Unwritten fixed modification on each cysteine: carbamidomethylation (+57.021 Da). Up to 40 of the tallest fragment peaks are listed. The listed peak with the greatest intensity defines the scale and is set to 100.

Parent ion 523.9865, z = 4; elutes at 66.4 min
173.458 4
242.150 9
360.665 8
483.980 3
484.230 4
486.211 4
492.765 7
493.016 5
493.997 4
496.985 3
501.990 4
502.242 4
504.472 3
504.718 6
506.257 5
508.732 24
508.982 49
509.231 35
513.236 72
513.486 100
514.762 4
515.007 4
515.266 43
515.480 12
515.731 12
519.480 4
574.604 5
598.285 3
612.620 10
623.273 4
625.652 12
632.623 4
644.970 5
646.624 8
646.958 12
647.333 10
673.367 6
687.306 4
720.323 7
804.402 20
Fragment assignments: 486.21 = y(4)+; 623.27 = y(5)+ +H; 720.32 = y(6)+ +P; 360.67 = y(6)++; 598.29 = y(15)+++; 687.31 = b(11)++; 646.62 = b(16)+++; 519.48 = precursor-H2O++++; 646.96 = b(16)+++ isotope
Potential peptides:
#1 [Carbamyl]-CPNCGTHYKLVPHQMAH - 25%
#2 CPNCGTHYK[Carbamyl]LVPHQMAH - 15%

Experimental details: Species: Mus musculus. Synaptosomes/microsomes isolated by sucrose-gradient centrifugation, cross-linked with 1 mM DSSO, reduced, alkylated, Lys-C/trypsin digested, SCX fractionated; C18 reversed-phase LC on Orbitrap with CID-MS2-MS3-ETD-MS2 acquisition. Sample conditions: run type: fraction series; strain: C57BL/6; material: hippocampus; extract: synaptosome fraction; treatment: DSSO cross-linking; fraction: SCX fraction 19. The enzyme used for digestion was trypsin. Acquired on LTQ Orbitrap Elite with CID.